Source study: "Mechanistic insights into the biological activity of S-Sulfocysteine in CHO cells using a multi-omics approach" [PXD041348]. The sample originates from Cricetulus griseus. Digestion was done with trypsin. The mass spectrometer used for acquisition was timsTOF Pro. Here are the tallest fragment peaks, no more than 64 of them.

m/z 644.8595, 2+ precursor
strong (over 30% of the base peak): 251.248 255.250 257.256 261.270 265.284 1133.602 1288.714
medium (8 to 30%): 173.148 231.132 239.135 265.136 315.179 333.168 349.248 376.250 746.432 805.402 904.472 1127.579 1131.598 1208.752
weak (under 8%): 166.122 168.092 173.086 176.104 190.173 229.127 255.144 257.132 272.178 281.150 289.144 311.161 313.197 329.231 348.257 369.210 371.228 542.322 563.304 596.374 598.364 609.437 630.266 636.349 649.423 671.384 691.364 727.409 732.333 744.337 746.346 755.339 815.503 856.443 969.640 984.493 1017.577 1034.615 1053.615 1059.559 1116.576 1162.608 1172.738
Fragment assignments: {"y5": 598.364, "y6": 727.409, "y7": 856.443, "b3": 691.364, "b4": 805.402, "b5": 904.472, "y2-NH3": 255.144, "prec-NH3++": 636.349, "prec": 1288.714}
Top candidate: [TMTpro]-QEENVIPR
Estimated confidence: more likely than not, 80%
Also possible: something unlisted (less likely, 20%)
Observed mass: 1287.704 Da